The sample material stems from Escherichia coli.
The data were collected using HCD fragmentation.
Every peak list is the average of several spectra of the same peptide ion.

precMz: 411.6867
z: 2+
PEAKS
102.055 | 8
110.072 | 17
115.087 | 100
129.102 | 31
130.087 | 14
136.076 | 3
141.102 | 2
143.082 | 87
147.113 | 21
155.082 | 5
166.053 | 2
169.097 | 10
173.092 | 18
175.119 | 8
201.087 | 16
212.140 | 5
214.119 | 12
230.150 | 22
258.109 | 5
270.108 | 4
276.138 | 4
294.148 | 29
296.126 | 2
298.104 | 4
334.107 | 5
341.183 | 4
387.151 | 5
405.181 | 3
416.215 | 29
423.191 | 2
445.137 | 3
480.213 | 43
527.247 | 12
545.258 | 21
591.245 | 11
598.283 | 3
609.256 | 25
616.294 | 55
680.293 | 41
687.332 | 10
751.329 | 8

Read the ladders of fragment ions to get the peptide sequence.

The precursor sits at m/z 411.6867 with charge 2+, so the neutral mass is 821.359 Da.

y ladder, read from the C-terminal end, beginning with water plus a proton (19.018):
y1 147.113: +128.095 = K
y2 294.148: +147.035 = M(+15.99)
y3 423.191: +129.043 = E
y4 480.213: +57.022 = G
y5 609.256: +129.043 = E
y6 680.293: +71.037 = A
y7 751.329: +71.036 = A
Mass difference, last y ion to MH+: 71.04 = A

The b ladder begins at 1.007 (a proton) and is read from the N-terminus:
b2 143.082: +142.075 = a mass that would fit A + A
b3 214.119: +71.037 = A

The peptide matched here is AAAEGEM[+15.9949]K; its mass is calculated as 821.359 Da.

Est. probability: 99%
Marked peaks: 102.06: Imm-E, 115.09: a(2), 129.10: y(1)-H2O, 130.09: y(1)-NH3, 143.08: b(2), 147.11: y(1), 173.09: AE-CO internal, 201.09: AE internal, 214.12: b(3), 230.15: y(2)-CH4SO, 258.11: AEG internal, 276.14: y(2)-H2O, 294.15: y(2), 296.13: y(5)-H2O^2, 334.11: GEM[+15.9949] internal, 387.15: AEGE internal, 405.18: y(3)-H2O, 416.22: y(4)-CH4SO, 423.19: y(3), 480.21: y(4), 545.26: y(5)-CH4SO, 591.25: y(5)-H2O, 609.26: y(5), 616.29: y(6)-CH4SO, 680.29: y(6), 687.33: y(7)-CH4SO, 751.33: y(7)